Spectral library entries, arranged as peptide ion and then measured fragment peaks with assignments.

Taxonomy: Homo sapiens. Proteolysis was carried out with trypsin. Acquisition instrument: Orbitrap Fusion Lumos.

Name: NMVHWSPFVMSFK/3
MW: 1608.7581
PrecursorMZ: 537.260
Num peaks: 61
136.075 84
147.112 21 y1
149.059 14
149.125 73
149.130 62
149.163 50
149.174 20
151.006 12
159.091 30 imm(W)
164.928 15
170.060 19
170.093 20
175.119 46
183.149 29
185.164 18
211.144 23
228.135 28
233.164 71
235.144 50
239.113 16
249.158 20
261.159 22
263.139 18
277.151 17 y2-NH3
283.143 28
294.180 18 y2
299.062 27
300.064 30
302.113 23
306.168 22 y5++
381.215 23 y3
416.035 21
424.976 21
444.291 22
474.273 20
512.253 55 y4
527.795 44
567.398 100
591.271 64
592.283 26
611.323 59 y5
619.318 29
670.432 24
671.425 23
672.407 28
699.407 46
719.333 73
732.417 26
755.329 35 b6
758.394 22 y6
763.432 27
771.472 28
777.531 78
797.427 43
812.477 27
834.477 38
855.448 38 y7
860.495 30
886.496 22
935.535 45
942.476 22 y8
How sure: 99%

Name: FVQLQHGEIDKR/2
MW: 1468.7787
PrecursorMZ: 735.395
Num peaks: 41
129.102 15
138.055 10
140.802 6
150.291 7
152.076 6
154.881 8
154.936 7
159.489 6
173.128 11
175.118 31 y1
178.193 16
185.926 8
219.149 25 a2
240.135 13
247.142 9 b2
274.187 8
303.214 100 y2
375.203 32 b3
455.655 9
554.215 9
556.777 9
607.978 9
613.330 9
687.330 8
717.389 38 y6
718.379 16
726.385 9 prec-H2O++
726.880 16 prec-NH3++
854.450 50 y7
855.464 15
975.495 12
982.520 25 y8
997.491 29
998.507 11
999.496 9
1082.558 14
1095.598 21 y9
1098.532 12
1112.538 11
1167.587 20 b10
1168.590 20 b10 isotope
How sure: 99%

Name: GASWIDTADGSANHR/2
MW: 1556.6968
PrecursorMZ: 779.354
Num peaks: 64
159.092 41 imm(W)
175.119 13 y1
178.215 3
187.086 2
216.098 6 b3
228.113 7
246.124 12 internal SW-CO
256.108 4 internal SW-H2O
272.176 8
274.119 18 internal SW
311.170 2
312.178 6 y2
356.173 8
369.194 2 internal SWI-H2O
374.183 18 a4
384.167 22 b4-H2O
387.201 3 internal SWI
391.237 3
402.177 10 b4
415.196 2 internal WID
426.220 4 y3
444.222 2
452.227 3
469.256 3
470.244 3
474.344 4
487.268 6 a5
497.255 9 y4
502.232 2 internal SWID
502.338 6
515.262 4 b5
522.229 3 y10++
538.307 6
578.769 5 y11++
584.287 5 y5
605.388 2
624.287 3 y6-NH3
633.379 4
641.312 47 y6
651.389 4
663.299 2 y12-NH3++
671.812 3 y12++
695.312 2
714.330 2
715.328 5 y13++
739.321 3
756.338 28 y7
762.327 2
770.357 2 prec-H2O++
770.848 4 prec-NH3++
827.376 25 y8
877.400 2
910.410 3 y9-H2O
928.422 41 y9
928.635 2
1008.404 2
1009.376 2
1014.452 3
1025.437 11 y10-H2O
1043.448 100 y10
1138.527 6 y11-H2O
1139.511 5 y11-NH3
1156.533 46 y11
1342.611 2 y12
How sure: 99%